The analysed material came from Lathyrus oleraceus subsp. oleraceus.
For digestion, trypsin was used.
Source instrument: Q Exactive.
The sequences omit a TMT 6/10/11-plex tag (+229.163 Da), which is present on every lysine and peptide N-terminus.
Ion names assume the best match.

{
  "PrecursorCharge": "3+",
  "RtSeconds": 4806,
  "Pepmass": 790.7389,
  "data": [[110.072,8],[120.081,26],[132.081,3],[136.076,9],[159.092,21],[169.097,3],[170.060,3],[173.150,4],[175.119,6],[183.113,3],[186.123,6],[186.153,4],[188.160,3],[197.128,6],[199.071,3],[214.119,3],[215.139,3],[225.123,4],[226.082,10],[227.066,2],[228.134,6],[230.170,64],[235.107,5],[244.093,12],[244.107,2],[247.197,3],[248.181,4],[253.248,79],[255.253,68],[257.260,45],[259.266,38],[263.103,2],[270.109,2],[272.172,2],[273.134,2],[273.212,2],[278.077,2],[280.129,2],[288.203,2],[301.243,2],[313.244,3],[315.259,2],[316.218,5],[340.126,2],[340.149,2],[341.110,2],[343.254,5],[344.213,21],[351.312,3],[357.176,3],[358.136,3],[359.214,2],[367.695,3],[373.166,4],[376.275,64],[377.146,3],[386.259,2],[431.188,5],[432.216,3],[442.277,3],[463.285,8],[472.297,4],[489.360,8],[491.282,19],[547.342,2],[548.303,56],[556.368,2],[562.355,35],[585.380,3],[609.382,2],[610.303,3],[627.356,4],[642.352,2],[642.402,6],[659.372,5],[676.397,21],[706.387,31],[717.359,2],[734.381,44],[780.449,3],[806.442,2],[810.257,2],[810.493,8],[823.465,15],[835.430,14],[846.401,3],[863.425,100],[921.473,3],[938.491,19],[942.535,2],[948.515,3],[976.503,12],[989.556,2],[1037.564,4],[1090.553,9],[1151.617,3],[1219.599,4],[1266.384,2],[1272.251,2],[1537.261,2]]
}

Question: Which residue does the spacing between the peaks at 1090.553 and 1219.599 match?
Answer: The match is glutamate (E): gap 129.046, residue mass 129.043.

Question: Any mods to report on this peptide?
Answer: Nope.

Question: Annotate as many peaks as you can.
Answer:
- 120.081: imm F
- 159.092: imm W
- 186.123: internal NV-CO
- 214.119: internal NV
- 226.082: internal NE-H2O
- 228.134: internal LN
- 230.170: cleaved tag
- 235.107: internal DF-CO
- 244.093: internal NE
- 244.107: internal GW
- 263.103: internal DF
- 316.218: a1
- 340.126: internal NEN-H2O
- 344.213: b1
- 357.176: internal ELN
- 358.136: internal NEN
- 376.275: y1
- 377.146: internal DFN
- 463.285: a2
- 491.282: b2
- 548.303: b3
- 562.355: y2
- 659.372: y3-NH3
- 676.397: y3
- 706.387: a4
- 717.359: b4-NH3
- 734.381: b4
- 806.442: y4-NH3
- 823.465: y4
- 835.430: a5
- 846.401: b5-NH3
- 863.425: b5
- 921.473: y5-NH3
- 938.491: y5
- 948.515: a6
- 976.503: b6
- 1037.564: y6
- 1090.553: b7
- 1219.599: b8

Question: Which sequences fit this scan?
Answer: NFGWELNENVDFNWK
Conf.: 99%

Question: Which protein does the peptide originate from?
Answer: Glutathione reductase, cytosolic (Q43621, Pisum sativum), residues 98 to 112.

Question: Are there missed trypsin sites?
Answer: No, none.